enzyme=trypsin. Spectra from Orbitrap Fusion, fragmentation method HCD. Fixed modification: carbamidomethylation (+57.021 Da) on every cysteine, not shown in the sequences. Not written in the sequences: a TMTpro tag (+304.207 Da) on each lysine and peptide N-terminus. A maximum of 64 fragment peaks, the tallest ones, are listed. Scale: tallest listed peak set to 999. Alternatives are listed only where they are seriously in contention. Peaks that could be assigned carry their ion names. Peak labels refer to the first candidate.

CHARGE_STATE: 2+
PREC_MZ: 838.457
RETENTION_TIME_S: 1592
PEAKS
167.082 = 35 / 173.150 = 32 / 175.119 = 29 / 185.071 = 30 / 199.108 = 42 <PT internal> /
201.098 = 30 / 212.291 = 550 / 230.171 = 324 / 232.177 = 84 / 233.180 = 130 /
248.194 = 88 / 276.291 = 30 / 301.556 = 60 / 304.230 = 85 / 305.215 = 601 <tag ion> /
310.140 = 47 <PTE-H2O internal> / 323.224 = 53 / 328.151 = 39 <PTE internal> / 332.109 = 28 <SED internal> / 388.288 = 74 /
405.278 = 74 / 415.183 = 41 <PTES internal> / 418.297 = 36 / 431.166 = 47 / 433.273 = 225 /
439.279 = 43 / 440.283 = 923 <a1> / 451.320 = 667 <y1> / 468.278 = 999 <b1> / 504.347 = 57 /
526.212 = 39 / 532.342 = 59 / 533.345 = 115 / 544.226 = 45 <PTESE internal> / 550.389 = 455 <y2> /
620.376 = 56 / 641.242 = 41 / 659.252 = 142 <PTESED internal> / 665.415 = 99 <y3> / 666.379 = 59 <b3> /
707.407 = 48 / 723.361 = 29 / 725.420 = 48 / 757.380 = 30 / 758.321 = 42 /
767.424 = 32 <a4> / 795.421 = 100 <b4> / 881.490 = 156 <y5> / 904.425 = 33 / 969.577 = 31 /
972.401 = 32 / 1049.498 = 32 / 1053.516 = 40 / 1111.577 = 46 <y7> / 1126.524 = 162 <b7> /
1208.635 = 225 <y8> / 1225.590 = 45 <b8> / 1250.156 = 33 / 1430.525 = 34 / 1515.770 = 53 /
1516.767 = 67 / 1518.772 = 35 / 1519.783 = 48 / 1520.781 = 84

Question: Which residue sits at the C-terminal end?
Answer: K, lysine.

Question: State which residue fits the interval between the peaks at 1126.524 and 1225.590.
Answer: Subtraction gives 99.066, which matches the residue mass of valine (V) (99.068).

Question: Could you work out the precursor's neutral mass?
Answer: 1674.899 Da, which is the difference m/z − 1.00728 multiplied by 2.

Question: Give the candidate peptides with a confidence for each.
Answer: YPTESEDVK
Posterior probability: 99%
Alternatives: none in contention

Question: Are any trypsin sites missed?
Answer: Missed cleavages: none.

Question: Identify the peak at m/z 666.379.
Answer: Peak at m/z 666.379, assigned b3: the first 3 residues (YPT), charge 1+.

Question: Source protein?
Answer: Vesicular acetylcholine transporter (Slc18a3, Q62666), residues 115 to 123.

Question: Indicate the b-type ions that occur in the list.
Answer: b1, b3, b4, b7 and b8.